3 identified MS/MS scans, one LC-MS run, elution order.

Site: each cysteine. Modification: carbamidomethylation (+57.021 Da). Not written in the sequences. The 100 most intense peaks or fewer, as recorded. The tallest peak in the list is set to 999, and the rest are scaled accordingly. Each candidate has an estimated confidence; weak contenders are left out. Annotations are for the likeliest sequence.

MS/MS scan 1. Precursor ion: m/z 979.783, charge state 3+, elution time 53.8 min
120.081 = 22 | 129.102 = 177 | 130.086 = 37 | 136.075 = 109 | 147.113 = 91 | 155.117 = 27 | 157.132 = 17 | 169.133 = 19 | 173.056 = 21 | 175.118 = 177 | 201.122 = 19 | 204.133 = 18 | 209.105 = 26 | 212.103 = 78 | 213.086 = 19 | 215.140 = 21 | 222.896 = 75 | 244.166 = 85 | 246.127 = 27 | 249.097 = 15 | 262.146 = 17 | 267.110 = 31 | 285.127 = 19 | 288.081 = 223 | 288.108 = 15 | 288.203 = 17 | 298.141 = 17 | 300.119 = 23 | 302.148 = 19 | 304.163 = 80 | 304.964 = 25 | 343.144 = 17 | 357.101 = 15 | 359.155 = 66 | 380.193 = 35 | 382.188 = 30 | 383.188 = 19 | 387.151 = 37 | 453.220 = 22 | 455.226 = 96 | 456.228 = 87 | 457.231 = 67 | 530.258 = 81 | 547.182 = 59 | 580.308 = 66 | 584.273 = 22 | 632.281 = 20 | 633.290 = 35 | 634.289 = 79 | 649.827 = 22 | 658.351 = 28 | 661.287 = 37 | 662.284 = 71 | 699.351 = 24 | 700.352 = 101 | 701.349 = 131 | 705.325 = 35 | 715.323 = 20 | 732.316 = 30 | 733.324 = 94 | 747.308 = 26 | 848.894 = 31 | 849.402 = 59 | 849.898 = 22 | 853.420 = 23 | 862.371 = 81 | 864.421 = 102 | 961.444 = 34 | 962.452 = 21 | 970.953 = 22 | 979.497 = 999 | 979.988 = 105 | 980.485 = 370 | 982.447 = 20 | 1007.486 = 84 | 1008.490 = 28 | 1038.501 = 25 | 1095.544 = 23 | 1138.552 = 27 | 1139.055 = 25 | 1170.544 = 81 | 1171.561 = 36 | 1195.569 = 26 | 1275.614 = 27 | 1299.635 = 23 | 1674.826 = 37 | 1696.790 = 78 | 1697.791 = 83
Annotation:
175.118,y1
304.163,y2
530.258,y4
658.351,y5
1007.486,y8
1170.544,y9
649.827,y10^2
1696.790,y14
848.894,y14^2
1038.501,y17^2
1138.552,y19^2
173.056,b2
288.081,b3
387.151,b4
547.182,b5
747.308,b7
359.155,a4
380.193,int. LHE
136.075,imm Y
849.402,y14^2 iso1
849.898,y14^2 iso2
1008.490,y8 iso1
1139.055,y19^2 iso1
1697.791,y14 iso1
Peptide matches:
1) N(deam)GDVCISILHEPGEDKYGYEKPEER as its M+2 isotope: very likely
Mods: deamidation on N1
Chemical formula: C126H191N33O46S
Theoretical neutral mass: 2934.3342 Da
Explained intensity: 27%
From protein: Ubiquitin-conjugating enzyme E2 G1 (Ube2g1, P62254)
Organism: Mus musculus
Precursor neutral mass: 2936.327 Da (M+2 peak)

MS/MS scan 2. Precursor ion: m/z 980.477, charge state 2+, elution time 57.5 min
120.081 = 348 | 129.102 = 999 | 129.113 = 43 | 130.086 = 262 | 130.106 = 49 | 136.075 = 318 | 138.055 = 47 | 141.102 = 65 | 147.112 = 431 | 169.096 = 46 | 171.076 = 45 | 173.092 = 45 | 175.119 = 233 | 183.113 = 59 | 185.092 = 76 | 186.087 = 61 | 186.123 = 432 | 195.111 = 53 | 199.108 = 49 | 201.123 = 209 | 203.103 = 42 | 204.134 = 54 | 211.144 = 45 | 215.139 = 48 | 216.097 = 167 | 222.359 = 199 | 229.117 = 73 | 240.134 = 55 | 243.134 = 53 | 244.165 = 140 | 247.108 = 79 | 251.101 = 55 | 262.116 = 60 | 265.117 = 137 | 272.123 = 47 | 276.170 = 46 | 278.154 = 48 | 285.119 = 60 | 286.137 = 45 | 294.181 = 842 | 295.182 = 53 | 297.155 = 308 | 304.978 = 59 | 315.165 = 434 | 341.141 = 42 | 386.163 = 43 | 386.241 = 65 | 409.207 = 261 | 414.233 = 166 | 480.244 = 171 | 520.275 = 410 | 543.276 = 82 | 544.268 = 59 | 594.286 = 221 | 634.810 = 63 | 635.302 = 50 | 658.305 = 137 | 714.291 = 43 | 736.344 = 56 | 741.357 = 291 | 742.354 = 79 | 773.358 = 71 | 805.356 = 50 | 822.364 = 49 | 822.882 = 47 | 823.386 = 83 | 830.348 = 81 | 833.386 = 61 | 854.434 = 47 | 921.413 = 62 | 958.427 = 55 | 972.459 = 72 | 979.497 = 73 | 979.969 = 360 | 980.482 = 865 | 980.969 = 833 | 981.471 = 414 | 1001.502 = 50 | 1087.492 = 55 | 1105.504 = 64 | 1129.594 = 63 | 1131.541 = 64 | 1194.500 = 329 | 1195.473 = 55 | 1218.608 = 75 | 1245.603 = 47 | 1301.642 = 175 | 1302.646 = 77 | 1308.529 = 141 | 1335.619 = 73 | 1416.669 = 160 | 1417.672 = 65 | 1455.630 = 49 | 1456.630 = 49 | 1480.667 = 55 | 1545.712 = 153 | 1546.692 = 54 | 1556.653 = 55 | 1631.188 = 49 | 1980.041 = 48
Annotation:
147.112,y1
294.181,y2
409.207,y3
480.244,y4
594.286,y5
741.357,y6
854.434,y7
1001.502,y8
1129.594,y9
1301.642,y11
1416.669,y12
1545.712,y13
773.358,y13^2
822.882,y14^2
186.123,b2
315.165,b3
414.233,b4
543.276,b5
658.305,b6
830.348,b8
958.427,b9
1105.504,b10
1218.608,b11
833.386,b15^2
129.102,y1-H2O
130.086,y1-NH3
276.170,y2-H2O
169.096,b2-NH3
297.155,b3-H2O
1087.492,b10-H2O
386.241,a4
979.969,parent^2
186.087,int. NA
201.123,int. EV-CO
229.117,int. EV
262.116,int. FN
120.081,imm F
130.106,y1-H2O iso1
295.182,y2 iso1
823.386,y14^2 iso1
1302.646,y11 iso1
1417.672,y12 iso1
Peptide matches:
1) GKEVEDGDKFIFNADFK as its M+1 isotope: near certain
Mods: none
Chemical formula: C89H131N21O29
Theoretical neutral mass: 1957.9422 Da
Explained intensity: 54%
From protein: Cullin-4A (Cul4a, Q3TCH7)
Organism: Mus musculus
Precursor neutral mass: 1958.939 Da (M+1 peak)

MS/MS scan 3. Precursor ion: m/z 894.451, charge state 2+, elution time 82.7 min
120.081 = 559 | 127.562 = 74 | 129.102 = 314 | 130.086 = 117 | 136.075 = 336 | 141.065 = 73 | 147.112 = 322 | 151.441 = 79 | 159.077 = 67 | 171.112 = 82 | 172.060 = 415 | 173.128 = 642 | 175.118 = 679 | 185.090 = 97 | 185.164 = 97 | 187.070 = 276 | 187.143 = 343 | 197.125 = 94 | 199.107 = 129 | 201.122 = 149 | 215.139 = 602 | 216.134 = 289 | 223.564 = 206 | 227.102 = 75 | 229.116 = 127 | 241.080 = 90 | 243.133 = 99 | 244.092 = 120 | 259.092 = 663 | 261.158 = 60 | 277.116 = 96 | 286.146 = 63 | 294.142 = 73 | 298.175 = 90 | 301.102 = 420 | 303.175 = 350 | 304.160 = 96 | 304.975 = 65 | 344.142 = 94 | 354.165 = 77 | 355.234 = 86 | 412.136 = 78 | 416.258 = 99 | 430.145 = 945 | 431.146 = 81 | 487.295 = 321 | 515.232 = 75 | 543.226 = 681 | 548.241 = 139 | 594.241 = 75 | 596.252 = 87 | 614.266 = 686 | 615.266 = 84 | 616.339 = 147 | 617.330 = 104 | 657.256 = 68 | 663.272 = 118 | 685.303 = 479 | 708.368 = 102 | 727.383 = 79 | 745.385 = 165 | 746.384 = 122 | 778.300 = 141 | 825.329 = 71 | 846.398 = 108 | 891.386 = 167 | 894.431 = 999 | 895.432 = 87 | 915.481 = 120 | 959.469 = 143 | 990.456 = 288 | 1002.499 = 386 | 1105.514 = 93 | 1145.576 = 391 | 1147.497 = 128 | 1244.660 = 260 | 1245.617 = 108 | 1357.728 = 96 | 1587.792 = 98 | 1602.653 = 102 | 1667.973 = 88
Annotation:
175.118,y1
304.160,y2
548.241,y4
846.398,y7
959.469,y8
1145.576,y10
1244.660,y11
1357.728,y12
1587.792,y14
201.122,b2
286.146,y2-H2O
173.128,a2
Peptide matches:
1) TVN(deam)DIVSVLLNAEDER: very likely
Mods: deamidation on N3
Chemical formula: C75H126N20O30
Theoretical neutral mass: 1786.8949 Da
Explained intensity: 16%
From protein: Baculoviral IAP repeat-containing protein 2 (Birc2, Q62210)
Organism: Mus musculus
Precursor neutral mass: 1786.887 Da

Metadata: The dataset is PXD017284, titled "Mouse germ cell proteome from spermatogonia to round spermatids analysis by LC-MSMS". Source species: Mus musculus. Conditions of this sample: material: male germ cells; fraction: fraction 1. Digestion: trypsin. Instrument = Q Exactive HF; fragmentation = HCD.